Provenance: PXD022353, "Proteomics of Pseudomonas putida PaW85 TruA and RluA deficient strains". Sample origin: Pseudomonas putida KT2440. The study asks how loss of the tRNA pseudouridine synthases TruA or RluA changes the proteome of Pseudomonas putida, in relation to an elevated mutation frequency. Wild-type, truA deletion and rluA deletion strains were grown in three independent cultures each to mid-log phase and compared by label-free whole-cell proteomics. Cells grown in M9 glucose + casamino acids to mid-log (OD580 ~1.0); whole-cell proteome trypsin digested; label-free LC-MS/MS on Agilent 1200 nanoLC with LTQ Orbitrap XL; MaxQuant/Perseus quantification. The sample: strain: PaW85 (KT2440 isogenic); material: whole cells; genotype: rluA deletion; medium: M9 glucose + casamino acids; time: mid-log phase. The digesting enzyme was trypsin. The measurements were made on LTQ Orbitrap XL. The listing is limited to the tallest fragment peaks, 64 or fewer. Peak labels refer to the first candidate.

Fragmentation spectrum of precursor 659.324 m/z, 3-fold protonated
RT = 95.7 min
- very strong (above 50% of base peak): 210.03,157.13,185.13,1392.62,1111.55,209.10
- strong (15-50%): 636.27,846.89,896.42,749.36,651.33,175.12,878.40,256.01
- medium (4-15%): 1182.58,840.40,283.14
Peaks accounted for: 157.13 a2 | 175.12 y1 | 185.13 b2 | 636.27 y5 | 749.36 y6 | 846.89 y15^2 | 878.40 y7 | 896.42 y16^2 | 1392.62 y12
Likeliest peptide: ALVDGKPVC[+57.0215]SAEITC[+57.0215]AER (probable, 90%)
Mods: carbamidomethylation on C9 and carbamidomethylation on C15; Elemental formula: C81H138N24O29S2; Theoretical neutral mass: 1974.9503 Da; Backbone bonds with an ion: 7 of 17; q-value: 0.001; Protein: 3-hydroxyacyl-[acyl-carrier-protein] dehydratase FabZ (fabZ, Q88MG9); Position in protein: 127-144; Protein's organism: Pseudomonas putida; Measured neutral mass: 1974.950 Da